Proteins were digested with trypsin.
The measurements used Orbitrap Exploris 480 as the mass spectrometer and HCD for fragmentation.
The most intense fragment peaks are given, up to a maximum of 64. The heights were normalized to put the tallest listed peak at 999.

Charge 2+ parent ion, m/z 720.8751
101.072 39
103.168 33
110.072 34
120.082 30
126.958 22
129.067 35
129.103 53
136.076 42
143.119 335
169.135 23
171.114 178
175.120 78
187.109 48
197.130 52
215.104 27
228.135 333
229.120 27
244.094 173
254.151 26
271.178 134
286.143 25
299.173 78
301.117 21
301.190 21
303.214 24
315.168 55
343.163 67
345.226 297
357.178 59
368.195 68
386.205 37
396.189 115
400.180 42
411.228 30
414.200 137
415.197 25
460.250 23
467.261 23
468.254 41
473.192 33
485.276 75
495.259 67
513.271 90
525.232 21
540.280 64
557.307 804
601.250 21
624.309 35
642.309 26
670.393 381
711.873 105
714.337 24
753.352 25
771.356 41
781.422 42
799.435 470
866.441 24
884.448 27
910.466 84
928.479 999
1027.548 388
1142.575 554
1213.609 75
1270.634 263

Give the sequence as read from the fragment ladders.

Precursor at m/z 720.8751 and 2+, hence neutral mass 1439.736 Da.

y series from the C-terminal end, starting value H2O + H+ (19.018):
y1 175.120: +156.102 = R
y3 345.226: +170.106 = a gap consistent with A + V, or G + L/I
y4 460.250: +115.024 = D
y5 557.307: +97.057 = P
y6 670.393: +113.086 = L/I
y7 799.435: +129.042 = E
y8 928.479: +129.044 = E
y9 1027.548: +99.069 = V
y10 1142.575: +115.027 = D
y11 1213.609: +71.034 = A
y12 1270.634: +57.025 = G
Subtracting the last y ion from MH+: 170.11 = a gap consistent with A + V, or G + L/I

The b ions, taken from the N-terminus, build up from a proton (1.007):
b2 171.114: +170.107 = a gap consistent with A + V, or G + L/I
b3 228.135: +57.021 = G
b4 299.173: +71.038 = A
b5 414.200: +115.027 = D
b6 513.271: +99.071 = V
b7 642.309: +129.038 = E
b8 771.356: +129.047 = E
b9 884.448: +113.092 = L/I

That gives <gap 170.107>GADVEELPD<gap 170.106>R; these steps do not settle the rest. Any L could be I.

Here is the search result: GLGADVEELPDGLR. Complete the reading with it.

170.107 = GL (calculated 170.106)
170.106 = GL (calculated 170.106)
Peptide mass: 1439.726 Da (calculated).

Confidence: firm, 99%
Marked peaks: 175.120 y1; 345.226 y3; 460.250 y4; 557.307 y5; 670.393 y6; 799.435 y7; 928.479 y8; 1027.548 y9; 1142.575 y10; 1213.609 y11; 1270.634 y12; 171.114 b2; 228.135 b3; 299.173 b4; 414.200 b5; 513.271 b6; 642.309 b7; 771.356 b8; 884.448 b9; 271.178 y2-NH3; 540.280 y5-NH3; 781.422 y7-H2O; 910.466 y8-H2O; 396.189 b5-H2O; 495.259 b6-H2O; 753.352 b8-H2O; 143.119 a2; 386.205 a5; 485.276 a6; 711.873 parent-H2O 2+; 101.072 GA-CO internal; 129.067 GA internal; 187.109 DV-CO internal; 215.104 DV internal; 229.120 VE internal; 244.094 GAD internal; 286.143 ADV internal; 343.163 GADV internal; 357.178 LGAD internal; 473.192 DVEE internal